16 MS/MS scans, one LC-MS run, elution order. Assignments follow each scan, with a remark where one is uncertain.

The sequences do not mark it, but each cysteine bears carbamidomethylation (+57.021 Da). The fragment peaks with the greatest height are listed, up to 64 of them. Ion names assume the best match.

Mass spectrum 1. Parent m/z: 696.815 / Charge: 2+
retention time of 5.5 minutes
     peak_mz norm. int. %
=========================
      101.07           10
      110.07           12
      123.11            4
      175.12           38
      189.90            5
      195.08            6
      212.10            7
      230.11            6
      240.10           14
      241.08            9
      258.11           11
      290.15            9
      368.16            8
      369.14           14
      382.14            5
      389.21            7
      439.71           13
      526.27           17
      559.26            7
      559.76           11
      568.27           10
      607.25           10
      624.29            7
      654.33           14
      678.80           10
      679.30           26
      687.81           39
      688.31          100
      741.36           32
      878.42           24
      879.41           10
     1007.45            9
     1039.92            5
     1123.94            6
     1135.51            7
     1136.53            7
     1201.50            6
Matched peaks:
mz,ion
175.12,y1 +R
290.15,y2 +D
389.21,y3 +V
526.27,y4 +H
654.33,y5 +Q
741.36,y6 +S
878.42,y7 +H
439.71,y7++
1135.51,y9 +QE
568.27,y9++
258.11,b2 +QE
559.26,y9-H2O++
559.76,y9-NH3++
240.10,b2-H2O
241.08,b2-NH3
368.16,b3-H2O
369.14,b3-NH3
1201.50,b10-NH3
101.07,a1
230.11,a2
687.81,precursor-H2O++
688.31,precursor-NH3++
110.07,Imm-H
Leading candidate: QEQEHSQHVDR
Est. probability: 0.99
Other candidates: -
Backbone bonds with an ion: 8 of 10 | Precursor neutral mass: 1391.615 Da

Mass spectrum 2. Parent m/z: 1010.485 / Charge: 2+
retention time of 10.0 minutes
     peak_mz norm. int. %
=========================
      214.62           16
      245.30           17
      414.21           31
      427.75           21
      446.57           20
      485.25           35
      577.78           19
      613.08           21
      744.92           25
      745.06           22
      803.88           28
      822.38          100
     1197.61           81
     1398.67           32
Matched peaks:
mz,ion
1398.67,y13
803.88,y15++ +AH
414.21,b3 +IYH
485.25,b4 +A
1197.61,b11-H2O
Leading candidate: IYHAHVNHTAASPSTEER
Est. probability: 0.60
Other candidates: -
Precursor neutral mass: 2018.955 Da

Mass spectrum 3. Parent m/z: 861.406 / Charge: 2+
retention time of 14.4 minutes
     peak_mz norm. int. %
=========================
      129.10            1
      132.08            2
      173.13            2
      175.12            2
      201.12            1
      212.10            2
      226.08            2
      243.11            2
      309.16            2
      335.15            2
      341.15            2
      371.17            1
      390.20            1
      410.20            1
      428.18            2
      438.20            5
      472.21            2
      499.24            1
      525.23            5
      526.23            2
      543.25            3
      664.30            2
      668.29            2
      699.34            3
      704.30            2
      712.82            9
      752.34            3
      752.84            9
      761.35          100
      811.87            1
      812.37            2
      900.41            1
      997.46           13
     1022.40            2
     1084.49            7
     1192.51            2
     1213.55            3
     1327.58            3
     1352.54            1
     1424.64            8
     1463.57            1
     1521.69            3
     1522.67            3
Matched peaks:
mz,ion
175.12,y1 +R
335.15,y2 +C
472.21,y3 +H
543.25,y4 +A
699.34,y6 +GV
900.41,y8 +SN
997.46,y9 +P
499.24,y9++
1084.49,y10 +S
1213.55,y11 +E
1327.58,y12 +N
664.30,y12++
1424.64,y13 +P
712.82,y13++
1521.69,y14 +P
761.35,y14++
811.87,y15++ +T
201.12,b2 +VT
704.30,y13-NH3++
752.34,y14-H2O++
752.84,y14-NH3++
173.13,a2
212.10,internal-PN
309.16,internal-PPN
341.15,internal-PNE
410.20,internal-TPPN
428.18,internal-PNES
438.20,internal-PPNE
525.23,internal-PPNES
812.37,y15++ iso1
Leading candidate: VTPPNESPSNGVAHCR
Est. probability: 0.99
Other candidates: -
Backbone bonds with an ion: 13 of 15 | Precursor neutral mass: 1720.797 Da
Likely interfering peptide: NQQCGLCGHYDNEK/2 at m/z 861.85, with b2 243.11, b3 371.17, y3 390.20, y5 668.29, y8 1022.40, y10 1192.51, y11 1352.54

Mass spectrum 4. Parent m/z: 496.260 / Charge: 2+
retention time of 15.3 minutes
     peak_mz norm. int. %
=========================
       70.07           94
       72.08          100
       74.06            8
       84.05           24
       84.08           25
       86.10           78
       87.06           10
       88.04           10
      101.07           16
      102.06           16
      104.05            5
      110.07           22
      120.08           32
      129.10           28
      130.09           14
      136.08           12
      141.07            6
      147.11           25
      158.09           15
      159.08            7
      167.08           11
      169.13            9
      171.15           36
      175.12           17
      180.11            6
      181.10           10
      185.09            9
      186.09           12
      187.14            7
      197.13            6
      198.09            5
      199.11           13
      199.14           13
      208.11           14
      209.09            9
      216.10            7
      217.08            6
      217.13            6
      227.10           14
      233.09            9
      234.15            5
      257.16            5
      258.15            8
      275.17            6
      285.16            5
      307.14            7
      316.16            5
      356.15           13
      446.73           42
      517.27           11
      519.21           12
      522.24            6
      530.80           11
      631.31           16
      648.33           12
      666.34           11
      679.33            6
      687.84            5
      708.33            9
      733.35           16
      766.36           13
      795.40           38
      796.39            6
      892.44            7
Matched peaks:
mz,ion
147.11,y1 +K
275.17,y2 +Q
666.34,y5 +EYV
795.40,y6 +E
892.44,y7 +P
446.73,y7++
197.13,b2 +VP
129.10,y1-H2O
130.09,y1-NH3
257.16,y2-H2O
258.15,y2-NH3
648.33,y5-H2O
169.13,a2
356.15,internal-PEE
519.21,internal-PEEY
70.07,Imm-P
72.08,Imm-V
84.05,Imm-E-H2O
84.08,Imm-K-NH3
101.07,Imm-Q
102.06,Imm-E
136.08,Imm-Y
Leading candidate: VPEEYVQK
Est. probability: 0.99
Other candidates: -
Backbone bonds with an ion: 5 of 7 | Precursor neutral mass: 990.505 Da

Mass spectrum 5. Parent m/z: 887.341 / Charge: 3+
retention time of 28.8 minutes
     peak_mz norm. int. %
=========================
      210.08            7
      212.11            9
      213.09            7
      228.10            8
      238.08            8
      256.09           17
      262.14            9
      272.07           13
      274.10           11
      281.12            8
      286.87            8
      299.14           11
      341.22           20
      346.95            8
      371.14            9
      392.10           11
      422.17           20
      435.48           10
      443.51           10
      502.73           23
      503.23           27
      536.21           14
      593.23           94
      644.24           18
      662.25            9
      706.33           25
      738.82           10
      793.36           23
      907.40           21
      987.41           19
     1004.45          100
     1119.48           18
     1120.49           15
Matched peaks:
mz,ion
262.14,y2 +DK
422.17,y3 +C
536.21,y4 +N
593.23,y5 +G
706.33,y6 +I
793.36,y7 +S
907.40,y8 +N
1004.45,y9 +P
502.73,y9++
1119.48,y10 +D
274.10,b3 +DGT
662.25,b6 +ECV
987.41,y9-NH3
256.09,b3-H2O
644.24,b6-H2O
212.11,internal-PN
213.09,internal-DP
281.12,internal-PNS-H2O
299.14,internal-PNS
503.23,y9++ iso1
Leading candidate: DGTECVECACSGNTDPNSIGNCDK
Est. probability: 0.90
Other candidates: -
Backbone bonds with an ion: 11 of 23 | Precursor neutral mass: 2659.001 Da

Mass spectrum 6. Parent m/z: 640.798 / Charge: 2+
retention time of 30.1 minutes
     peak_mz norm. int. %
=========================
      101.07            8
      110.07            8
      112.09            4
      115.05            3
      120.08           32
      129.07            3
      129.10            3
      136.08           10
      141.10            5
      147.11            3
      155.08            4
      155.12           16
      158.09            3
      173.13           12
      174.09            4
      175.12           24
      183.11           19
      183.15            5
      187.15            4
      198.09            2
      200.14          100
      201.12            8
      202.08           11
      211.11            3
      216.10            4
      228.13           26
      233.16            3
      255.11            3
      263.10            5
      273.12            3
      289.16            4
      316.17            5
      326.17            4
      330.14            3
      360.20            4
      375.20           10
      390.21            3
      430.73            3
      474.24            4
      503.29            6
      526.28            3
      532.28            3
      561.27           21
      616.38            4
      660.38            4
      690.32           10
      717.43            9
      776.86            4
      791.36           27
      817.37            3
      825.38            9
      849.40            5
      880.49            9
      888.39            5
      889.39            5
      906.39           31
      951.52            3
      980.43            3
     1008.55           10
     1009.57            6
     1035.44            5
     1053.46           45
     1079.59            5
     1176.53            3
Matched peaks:
mz,ion
175.12,y1 +R
289.16,y2 +N
360.20,y3 +A
474.24,y4 +N
561.27,y5 +S
690.32,y6 +E
791.36,y7 +T
906.39,y8 +D
1053.46,y9 +F
228.13,b2 +NL
375.20,b3 +F
158.09,y1-NH3
888.39,y8-H2O
211.11,b2-NH3
200.14,a2
174.09,internal-SN-CO
202.08,internal-SN
255.11,internal-SNA-H2O
263.10,internal-FD
273.12,internal-SNA
112.09,Imm-R-NH3
120.08,Imm-F
889.39,y8-H2O iso1
Leading candidate: NLFDTESNANR
Est. probability: 0.99
Other candidates: -
Backbone bonds with an ion: 9 of 10 | Precursor neutral mass: 1279.581 Da

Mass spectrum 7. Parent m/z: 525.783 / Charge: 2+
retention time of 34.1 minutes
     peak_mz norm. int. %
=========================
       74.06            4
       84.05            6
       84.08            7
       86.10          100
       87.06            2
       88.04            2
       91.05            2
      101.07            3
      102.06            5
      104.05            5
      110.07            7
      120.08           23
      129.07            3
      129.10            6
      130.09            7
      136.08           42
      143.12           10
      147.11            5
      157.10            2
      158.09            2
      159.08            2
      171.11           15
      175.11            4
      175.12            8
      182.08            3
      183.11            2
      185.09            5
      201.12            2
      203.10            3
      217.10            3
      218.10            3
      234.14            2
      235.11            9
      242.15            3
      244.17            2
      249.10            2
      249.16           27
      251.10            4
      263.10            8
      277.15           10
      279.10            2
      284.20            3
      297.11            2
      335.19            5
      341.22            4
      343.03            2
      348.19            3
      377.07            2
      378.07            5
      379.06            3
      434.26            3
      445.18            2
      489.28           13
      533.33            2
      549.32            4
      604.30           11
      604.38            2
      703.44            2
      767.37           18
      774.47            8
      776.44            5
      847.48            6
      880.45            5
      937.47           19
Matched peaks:
mz,ion
175.12,y1 +R
489.28,y4 +SNI
767.37,y6 +YD
880.45,y7 +L
937.47,y8 +G
171.11,b2 +IG
284.20,b3 +L
158.09,y1-NH3
143.12,a2
251.10,internal-YD-CO
279.10,internal-YD
86.10,Imm-L/I
87.06,Imm-N
88.04,Imm-D
136.08,Imm-Y
Leading candidate: IGLYDSNIR
Est. probability: 0.99
Other candidates: -
Backbone bonds with an ion: 5 of 8 | Precursor neutral mass: 1049.551 Da
Likely interfering peptide: YLAVAVVTSK/2 at m/z 525.81, with y1 147.11, y2 234.14, b2 277.15, y3 335.19, b3 348.19, y4 434.26, y5 533.33, y7 703.44, y8 774.47

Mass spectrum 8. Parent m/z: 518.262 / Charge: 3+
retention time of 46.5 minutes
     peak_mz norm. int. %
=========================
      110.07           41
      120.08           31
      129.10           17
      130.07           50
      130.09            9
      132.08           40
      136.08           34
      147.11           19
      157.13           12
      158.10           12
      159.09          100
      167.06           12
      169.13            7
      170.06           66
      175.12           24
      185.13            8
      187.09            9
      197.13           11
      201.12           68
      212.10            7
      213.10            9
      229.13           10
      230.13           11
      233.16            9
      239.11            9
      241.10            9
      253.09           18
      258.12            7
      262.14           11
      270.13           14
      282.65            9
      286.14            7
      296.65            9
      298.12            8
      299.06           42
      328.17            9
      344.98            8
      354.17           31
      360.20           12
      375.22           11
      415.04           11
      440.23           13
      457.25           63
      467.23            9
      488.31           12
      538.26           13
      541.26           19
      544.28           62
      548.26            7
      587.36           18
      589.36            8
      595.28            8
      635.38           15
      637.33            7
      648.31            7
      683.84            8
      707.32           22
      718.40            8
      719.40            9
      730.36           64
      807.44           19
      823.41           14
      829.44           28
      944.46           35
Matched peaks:
mz,ion
175.12,y1 +R
360.20,y3 +NA
457.25,y4 +P
229.13,y4++
544.28,y5 +S
730.36,y6 +W
829.44,y7 +V
944.46,y8 +D
541.26,y9++ +H
683.84,y12++ +ALT
258.12,b2 +WA
823.41,b7
158.10,y1-NH3
440.23,y4-NH3
230.13,a2
157.13,internal-AL-CO
185.13,internal-AL
212.10,internal-PN
239.11,internal-TH
253.09,internal-HD
467.23,internal-LTHD
110.07,Imm-H
159.09,Imm-W
Leading candidate: WALTHDVWSPNAR
Est. probability: 0.99
Other candidates: -
Backbone bonds with an ion: 10 of 12 | Precursor neutral mass: 1551.764 Da

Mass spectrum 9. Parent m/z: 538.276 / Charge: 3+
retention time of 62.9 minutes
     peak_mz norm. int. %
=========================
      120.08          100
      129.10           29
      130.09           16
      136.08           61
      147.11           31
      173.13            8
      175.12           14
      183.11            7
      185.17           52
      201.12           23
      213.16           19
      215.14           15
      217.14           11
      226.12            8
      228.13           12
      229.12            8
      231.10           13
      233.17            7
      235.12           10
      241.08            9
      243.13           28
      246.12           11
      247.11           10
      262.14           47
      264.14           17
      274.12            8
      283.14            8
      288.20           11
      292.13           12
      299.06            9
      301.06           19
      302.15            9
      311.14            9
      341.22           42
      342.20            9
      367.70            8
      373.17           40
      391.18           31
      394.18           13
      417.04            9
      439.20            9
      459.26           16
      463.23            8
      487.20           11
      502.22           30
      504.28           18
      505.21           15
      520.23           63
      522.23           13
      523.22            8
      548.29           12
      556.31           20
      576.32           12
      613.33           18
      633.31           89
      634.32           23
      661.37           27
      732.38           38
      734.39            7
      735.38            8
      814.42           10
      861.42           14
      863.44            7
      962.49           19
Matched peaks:
mz,ion
147.11,y1 +K
262.14,y2 +D
391.18,y3 +E
520.23,y4 +E
633.31,y5 +L
732.38,y6 +V
861.42,y7 +E
213.16,b2 +LV
341.22,b3 +Q
504.28,b4 +Y
129.10,y1-H2O
130.09,y1-NH3
373.17,y3-H2O
502.22,y4-H2O
634.32,b5-NH3
734.39,b6-H2O
735.38,b6-NH3
863.44,b7-H2O
185.17,a2
201.12,internal-EV-CO
215.14,internal-LE-CO
228.13,internal-VQ
229.12,internal-EV
231.10,internal-TE
243.13,internal-LE
264.14,internal-QY-CO
283.14,internal-YF-CO
292.13,internal-QY
311.14,internal-YF
342.20,internal-EVL
439.20,internal-QYF
487.20,internal-LEED
120.08,Imm-F
136.08,Imm-Y
Leading candidate: LVQYFTEVLEEDK
Est. probability: 0.99
Other candidates: -
Backbone bonds with an ion: 10 of 12 | Precursor neutral mass: 1611.806 Da

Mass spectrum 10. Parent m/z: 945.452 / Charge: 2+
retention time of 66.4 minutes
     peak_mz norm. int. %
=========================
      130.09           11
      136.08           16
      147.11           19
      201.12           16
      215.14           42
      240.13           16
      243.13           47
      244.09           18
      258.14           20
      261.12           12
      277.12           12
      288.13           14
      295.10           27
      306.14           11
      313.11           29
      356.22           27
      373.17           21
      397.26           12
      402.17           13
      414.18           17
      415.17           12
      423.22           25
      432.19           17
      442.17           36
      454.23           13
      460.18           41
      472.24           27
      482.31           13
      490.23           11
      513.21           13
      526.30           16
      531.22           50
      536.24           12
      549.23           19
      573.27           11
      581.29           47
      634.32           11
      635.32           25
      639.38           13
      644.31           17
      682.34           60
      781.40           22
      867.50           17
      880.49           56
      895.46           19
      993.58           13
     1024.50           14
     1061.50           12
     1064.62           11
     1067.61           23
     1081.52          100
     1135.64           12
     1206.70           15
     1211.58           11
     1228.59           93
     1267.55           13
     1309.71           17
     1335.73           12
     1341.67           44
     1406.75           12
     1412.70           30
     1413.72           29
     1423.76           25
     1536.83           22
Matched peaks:
mz,ion
147.11,y1 +K
423.22,y3 +FE
581.29,y5 +GT
682.34,y6 +T
781.40,y7 +V
895.46,y8 +N
1024.50,y9 +E
1081.52,y10 +G
1228.59,y11 +F
1341.67,y12 +L
1412.70,y13 +A
244.09,b3 +EGG
549.23,b6 +SFA
130.09,y1-NH3
258.14,y2-H2O
1211.58,y11-NH3
313.11,b4-H2O
460.18,b5-H2O
531.22,b6-H2O
644.31,b7-H2O
201.12,internal-VT
277.12,internal-FE
288.13,internal-SFA-H2O
306.14,internal-SFA
Leading candidate: EGGSFALFGENVTGTFEK
Est. probability: 0.99
Other candidates: -
Backbone bonds with an ion: 12 of 17 | Precursor neutral mass: 1888.889 Da

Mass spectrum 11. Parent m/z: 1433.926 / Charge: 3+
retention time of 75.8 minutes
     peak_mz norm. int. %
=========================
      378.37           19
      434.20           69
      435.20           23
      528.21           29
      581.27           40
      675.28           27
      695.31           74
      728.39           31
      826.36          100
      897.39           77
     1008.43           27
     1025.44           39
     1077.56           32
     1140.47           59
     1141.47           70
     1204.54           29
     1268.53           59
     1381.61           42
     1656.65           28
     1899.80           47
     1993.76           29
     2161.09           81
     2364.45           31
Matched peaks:
mz,ion
434.20,y4
581.27,y5 +F
695.31,y6 +N
826.36,y7 +M
897.39,y8 +A
1025.44,y9 +Q
1140.47,y10 +D
1268.53,y11 +Q
1381.61,y12 +L
1656.65,y14 +CD
1008.43,y9-NH3
528.21,b5-H2O
675.28,b6-H2O
1141.47,y10 iso1
Leading candidate: EGVMEFMLNNHPLDCPICDQGGECDLQDQAMNFGSDR
Est. probability: 0.90
Other candidates: -
Backbone bonds with an ion: 10 of 36 | Precursor neutral mass: 4298.756 Da

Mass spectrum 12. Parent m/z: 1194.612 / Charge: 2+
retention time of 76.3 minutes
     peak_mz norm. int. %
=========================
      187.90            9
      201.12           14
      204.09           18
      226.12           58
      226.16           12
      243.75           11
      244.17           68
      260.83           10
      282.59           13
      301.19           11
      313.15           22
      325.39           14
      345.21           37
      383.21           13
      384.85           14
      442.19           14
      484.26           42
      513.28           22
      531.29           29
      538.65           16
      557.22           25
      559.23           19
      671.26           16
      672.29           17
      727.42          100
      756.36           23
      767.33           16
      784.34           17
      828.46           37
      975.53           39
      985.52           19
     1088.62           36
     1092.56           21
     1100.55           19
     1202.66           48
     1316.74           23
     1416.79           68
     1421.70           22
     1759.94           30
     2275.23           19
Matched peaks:
mz,ion
244.17,y2 +PK
345.21,y3 +T
531.29,y4 +W
727.42,y6 +PV
828.46,y7 +T
975.53,y8 +F
1088.62,y9 +I
1202.66,y10 +N
1416.79,y12 +TL
226.16,y2-H2O
513.28,y4-H2O
226.12,internal-PQ
313.15,internal-SPQ
383.21,internal-PVW
442.19,internal-PQSE
484.26,internal-TPVW
557.22,internal-PQSED
671.26,internal-PQSEDN
Leading candidate: TSPQSEDNLTLNIFTPVWTPK
Est. probability: 0.99
Other candidates: -
Backbone bonds with an ion: 9 of 20 | Precursor neutral mass: 2387.209 Da

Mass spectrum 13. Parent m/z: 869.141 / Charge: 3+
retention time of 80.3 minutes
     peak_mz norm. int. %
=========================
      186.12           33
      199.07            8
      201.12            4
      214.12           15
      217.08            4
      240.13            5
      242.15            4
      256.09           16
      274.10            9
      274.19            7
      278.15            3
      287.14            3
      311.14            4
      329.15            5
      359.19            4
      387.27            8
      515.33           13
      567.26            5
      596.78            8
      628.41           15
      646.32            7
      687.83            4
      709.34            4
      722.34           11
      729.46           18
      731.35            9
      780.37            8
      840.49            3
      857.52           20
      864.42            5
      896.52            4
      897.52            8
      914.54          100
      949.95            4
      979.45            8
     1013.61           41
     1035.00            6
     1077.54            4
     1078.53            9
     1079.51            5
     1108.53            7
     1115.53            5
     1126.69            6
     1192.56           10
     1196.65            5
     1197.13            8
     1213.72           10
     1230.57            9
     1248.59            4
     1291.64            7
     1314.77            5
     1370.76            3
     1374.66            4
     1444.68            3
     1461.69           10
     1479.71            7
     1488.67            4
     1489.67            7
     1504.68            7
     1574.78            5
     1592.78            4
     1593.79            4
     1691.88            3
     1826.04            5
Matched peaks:
mz,ion
274.19,y2 +VR
387.27,y3 +L
515.33,y4 +Q
628.41,y5 +L
729.46,y6 +T
857.52,y7 +Q
914.54,y8 +G
1013.61,y9 +V
1126.69,y10 +L
1213.72,y11 +S
1314.77,y12 +T
1826.04,y17
1196.65,y23++
214.12,b2 +NV
329.15,b3 +D
780.37,b8
1077.54,b11 +PTV
1192.56,b12 +D
596.78,b12++
1291.64,b13 +V
646.32,b13++
1479.71,b15 +TS
1592.78,b16 +L
1691.88,b17 +V
840.49,y7-NH3
896.52,y8-H2O
897.52,y8-NH3
311.14,b3-H2O
1374.66,b14-H2O
687.83,b14-H2O++
1461.69,b15-H2O
731.35,b15-H2O++
1574.78,b16-H2O
186.12,a2
201.12,internal-TV
242.15,internal-LQ
287.14,internal-GQT
1593.79,b16 iso1
Leading candidate: NVDGSAVHPTVDVTSLVGQTLQLVR
Est. probability: 0.99
Other candidates: -
Backbone bonds with an ion: 16 of 24 | Precursor neutral mass: 2604.401 Da

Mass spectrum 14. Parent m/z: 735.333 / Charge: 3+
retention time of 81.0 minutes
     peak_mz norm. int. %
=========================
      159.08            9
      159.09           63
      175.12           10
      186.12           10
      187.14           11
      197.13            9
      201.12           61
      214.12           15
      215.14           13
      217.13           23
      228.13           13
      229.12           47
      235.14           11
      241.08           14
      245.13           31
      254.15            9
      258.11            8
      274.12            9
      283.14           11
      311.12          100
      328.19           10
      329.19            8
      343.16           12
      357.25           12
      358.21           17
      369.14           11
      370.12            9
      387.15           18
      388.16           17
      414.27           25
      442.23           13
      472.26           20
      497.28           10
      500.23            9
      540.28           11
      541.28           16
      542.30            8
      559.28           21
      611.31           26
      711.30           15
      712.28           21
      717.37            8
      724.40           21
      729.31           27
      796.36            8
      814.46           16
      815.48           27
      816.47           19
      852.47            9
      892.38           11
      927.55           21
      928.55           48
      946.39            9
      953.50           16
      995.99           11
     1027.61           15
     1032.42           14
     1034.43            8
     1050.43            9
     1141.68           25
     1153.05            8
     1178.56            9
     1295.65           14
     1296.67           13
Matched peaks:
mz,ion
311.12,y2 +YE
258.11,b2 +QE
387.15,b3 +E
500.23,b4 +I
729.31,b6 +ND
892.38,b7 +Y
1050.43,b9 +AS
241.08,b2-NH3
369.14,b3-H2O
370.12,b3-NH3
711.30,b6-H2O
712.28,b6-NH3
946.39,b8-NH3
1032.42,b9-H2O
343.16,internal-IND
358.21,internal-PFI
388.16,internal-NSW
472.26,internal-PFIN
159.09,Imm-W
Leading candidate: QEEINDYASPFINSWVYE
Est. probability: 0.90
Other candidates: -
Backbone bonds with an ion: 7 of 17 | Precursor neutral mass: 2202.977 Da
Likely interfering peptide: DIVNVLSDVVGPLK/2 at m/z 734.42, with b2 229.12, b3 328.19, y3 357.25, y4 414.27, b4 442.23, y8 814.46, y9 927.55

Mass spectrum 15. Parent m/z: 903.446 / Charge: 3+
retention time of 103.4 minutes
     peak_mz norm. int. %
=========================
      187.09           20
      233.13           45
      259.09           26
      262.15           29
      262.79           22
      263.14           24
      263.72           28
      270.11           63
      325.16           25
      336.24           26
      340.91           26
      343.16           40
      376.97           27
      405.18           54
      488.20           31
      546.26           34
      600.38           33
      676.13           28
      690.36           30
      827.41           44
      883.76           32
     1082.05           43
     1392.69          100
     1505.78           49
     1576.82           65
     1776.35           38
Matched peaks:
mz,ion
262.15,y2 +SR
690.36,y5 +WLE
827.41,y6 +H
1392.69,y11
1505.78,y12 +I
1576.82,y13 +A
1082.05,y19++
270.11,b3 +DGP
546.26,b5 +YI
187.09,y3-H2O++
259.09,internal-EE
Leading candidate: DGPYISAEEAVAIYTTTVHWLESR
Est. probability: 0.90
Other candidates: -
Backbone bonds with an ion: 8 of 23 | Precursor neutral mass: 2707.316 Da

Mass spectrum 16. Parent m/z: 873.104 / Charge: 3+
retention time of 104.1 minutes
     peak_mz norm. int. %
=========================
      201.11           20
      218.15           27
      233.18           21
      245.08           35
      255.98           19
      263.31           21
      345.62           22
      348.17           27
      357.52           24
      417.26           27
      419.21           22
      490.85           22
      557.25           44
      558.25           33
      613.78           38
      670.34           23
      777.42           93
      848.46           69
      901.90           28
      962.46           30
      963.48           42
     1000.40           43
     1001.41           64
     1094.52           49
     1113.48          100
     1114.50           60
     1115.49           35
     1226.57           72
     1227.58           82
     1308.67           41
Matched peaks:
mz,ion
218.15,y2 +AK
777.42,y7
848.46,y8 +A
963.48,y9 +D
1094.52,y10 +M
1000.40,b9
1113.48,b10 +L
557.25,b10++
1226.57,b11 +I
613.78,b11++
670.34,b12++ +L
419.21,b4-H2O
245.08,internal-ED
1227.58,b11 iso1
Leading candidate: GELHGDFEDLILALMDAPAIYDAK
Est. probability: 0.90
Other candidates: -
Backbone bonds with an ion: 9 of 23 | Precursor neutral mass: 2616.290 Da

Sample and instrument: Digested with trypsin. Fragmentation by HCD.